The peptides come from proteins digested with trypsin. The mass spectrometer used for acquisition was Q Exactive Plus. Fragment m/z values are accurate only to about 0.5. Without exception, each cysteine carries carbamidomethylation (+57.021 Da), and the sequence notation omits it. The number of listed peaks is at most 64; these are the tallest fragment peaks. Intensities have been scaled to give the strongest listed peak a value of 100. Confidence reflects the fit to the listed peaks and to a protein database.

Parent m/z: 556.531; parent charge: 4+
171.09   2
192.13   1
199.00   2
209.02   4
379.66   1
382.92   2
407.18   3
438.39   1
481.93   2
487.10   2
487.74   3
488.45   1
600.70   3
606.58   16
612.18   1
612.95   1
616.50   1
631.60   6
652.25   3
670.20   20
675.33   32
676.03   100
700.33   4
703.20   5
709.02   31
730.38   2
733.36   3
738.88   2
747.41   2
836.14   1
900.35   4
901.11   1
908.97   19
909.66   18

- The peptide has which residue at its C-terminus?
  K (lysine).

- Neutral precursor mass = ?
  Take the m/z, subtract 1.00728, multiply what remains by 4, and you get 2222.095 Da.

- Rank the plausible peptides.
  VVAHPNEQSGTELKGDWLDK
Reliability: 0.99

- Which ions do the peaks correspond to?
  - 733.36: y6
- 487.74: y8 2+ +LK
- 631.60: y11 2+ +GTE
- 675.33: y12 2+ +S
- 738.88: y13 2+ +Q
- 908.97: y16 2+ +PNE
- 606.58: y16 3+
- 652.25: y17 3+ +H
- 709.02: y19 3+ +VA
- 407.18: b4
- 676.03: y5 or y18 3+

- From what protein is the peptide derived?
  Methyl-accepting chemotaxis protein McpA (mcpA, P39214), residues 212 to 231.

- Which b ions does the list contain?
  b4.

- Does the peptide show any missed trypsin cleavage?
  Number missed: 1, directly after K14.

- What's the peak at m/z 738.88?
  The identity of the m/z 738.88 peak is y13 2+: the last 13 residues (QSGTELKGDWLDK), charge 2+.